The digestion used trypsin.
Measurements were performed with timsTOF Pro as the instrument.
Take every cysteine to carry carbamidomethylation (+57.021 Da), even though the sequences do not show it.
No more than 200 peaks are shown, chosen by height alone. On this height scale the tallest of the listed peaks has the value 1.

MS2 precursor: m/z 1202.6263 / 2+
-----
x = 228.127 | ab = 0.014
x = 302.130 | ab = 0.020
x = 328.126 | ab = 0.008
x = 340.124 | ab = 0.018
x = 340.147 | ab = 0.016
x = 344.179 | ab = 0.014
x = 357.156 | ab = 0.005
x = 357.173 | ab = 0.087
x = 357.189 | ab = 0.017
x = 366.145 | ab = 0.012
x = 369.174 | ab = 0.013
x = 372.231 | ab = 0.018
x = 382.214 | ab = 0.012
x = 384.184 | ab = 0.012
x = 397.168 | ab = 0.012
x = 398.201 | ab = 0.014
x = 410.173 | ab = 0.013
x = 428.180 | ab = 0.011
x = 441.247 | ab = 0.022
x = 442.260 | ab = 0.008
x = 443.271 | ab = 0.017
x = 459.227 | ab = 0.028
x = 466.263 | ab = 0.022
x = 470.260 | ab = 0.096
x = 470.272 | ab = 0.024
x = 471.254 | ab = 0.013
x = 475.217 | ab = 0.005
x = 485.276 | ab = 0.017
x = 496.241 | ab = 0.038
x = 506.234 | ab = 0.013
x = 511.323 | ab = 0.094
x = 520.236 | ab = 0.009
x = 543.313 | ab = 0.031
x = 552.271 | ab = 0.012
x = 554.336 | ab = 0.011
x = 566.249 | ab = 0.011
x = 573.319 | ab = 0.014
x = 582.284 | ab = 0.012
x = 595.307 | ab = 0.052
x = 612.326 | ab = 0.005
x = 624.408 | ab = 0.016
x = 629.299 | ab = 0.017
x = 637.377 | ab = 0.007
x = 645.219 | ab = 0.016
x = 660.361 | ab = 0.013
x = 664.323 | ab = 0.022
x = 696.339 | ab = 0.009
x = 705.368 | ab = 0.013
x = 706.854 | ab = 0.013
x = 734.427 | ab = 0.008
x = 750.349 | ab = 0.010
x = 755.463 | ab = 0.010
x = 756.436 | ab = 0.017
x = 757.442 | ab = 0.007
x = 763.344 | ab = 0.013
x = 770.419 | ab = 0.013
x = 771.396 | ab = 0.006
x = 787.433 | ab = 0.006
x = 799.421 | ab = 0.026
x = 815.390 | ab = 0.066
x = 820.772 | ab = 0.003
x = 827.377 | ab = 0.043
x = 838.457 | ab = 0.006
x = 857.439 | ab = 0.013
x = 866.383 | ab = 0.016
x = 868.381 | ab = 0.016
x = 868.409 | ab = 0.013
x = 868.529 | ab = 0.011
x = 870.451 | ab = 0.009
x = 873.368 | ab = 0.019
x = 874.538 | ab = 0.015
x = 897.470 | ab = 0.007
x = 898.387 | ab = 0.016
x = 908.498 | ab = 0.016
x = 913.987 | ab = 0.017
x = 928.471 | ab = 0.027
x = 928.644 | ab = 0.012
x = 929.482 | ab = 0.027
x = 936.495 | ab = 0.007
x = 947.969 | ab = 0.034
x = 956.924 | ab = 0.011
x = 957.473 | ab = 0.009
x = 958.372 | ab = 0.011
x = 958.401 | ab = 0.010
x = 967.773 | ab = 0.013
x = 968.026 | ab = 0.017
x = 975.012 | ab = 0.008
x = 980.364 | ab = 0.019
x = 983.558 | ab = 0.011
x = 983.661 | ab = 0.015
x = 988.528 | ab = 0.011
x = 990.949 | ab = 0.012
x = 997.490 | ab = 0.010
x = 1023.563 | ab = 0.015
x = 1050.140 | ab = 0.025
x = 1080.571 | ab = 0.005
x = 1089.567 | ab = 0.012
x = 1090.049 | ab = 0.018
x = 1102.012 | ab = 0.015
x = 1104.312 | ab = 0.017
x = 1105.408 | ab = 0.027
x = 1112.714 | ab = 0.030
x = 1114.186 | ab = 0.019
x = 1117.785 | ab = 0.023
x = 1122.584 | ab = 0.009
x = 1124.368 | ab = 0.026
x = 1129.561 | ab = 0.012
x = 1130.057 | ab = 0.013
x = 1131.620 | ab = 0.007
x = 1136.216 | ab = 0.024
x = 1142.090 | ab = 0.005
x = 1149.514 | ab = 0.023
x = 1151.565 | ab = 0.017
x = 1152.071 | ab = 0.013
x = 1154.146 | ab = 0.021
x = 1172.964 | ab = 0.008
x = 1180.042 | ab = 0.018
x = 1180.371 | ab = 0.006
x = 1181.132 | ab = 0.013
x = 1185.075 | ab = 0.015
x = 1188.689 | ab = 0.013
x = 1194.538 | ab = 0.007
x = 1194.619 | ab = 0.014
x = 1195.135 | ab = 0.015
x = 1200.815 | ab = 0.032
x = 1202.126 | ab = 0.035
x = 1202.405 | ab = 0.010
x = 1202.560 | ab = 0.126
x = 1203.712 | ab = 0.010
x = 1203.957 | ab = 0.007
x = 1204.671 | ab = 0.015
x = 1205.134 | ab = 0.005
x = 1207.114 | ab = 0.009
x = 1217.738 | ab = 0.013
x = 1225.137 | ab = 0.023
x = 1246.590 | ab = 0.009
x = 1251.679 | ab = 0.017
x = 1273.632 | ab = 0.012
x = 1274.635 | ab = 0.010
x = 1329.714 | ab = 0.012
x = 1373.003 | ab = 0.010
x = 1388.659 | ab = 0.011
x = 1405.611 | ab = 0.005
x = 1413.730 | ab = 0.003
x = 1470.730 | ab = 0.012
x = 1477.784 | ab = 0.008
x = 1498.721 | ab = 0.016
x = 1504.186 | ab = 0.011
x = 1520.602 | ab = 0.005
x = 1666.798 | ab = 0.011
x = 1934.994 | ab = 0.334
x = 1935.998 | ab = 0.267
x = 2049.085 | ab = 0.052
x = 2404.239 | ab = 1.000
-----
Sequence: NLEIPTM[Oxidation]ISTTGFDIMLPGLPK
Match probability: 90%
Competing matches: none in contention
Formula: C108H178N24O33S2; Theoretical neutral mass: 2403.2430 Da; Precursor error: -2.0 ppm; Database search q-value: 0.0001; Stretches of unproven order: N1-E3, P5-M7, S9-F13, I15-M16, P18-K22
Fragment assignments:
340.147,b3-NH3
357.173,b3
459.227,int(IPTM[Oxidation])
470.260,b4
511.323,y5
624.408,y6
815.390,b7
868.529,y8
928.471,b8
929.482,b8 iso1
983.558,y9
997.490,b9-H2O
1934.994,y18
1935.998,y18 iso1
2404.239,parent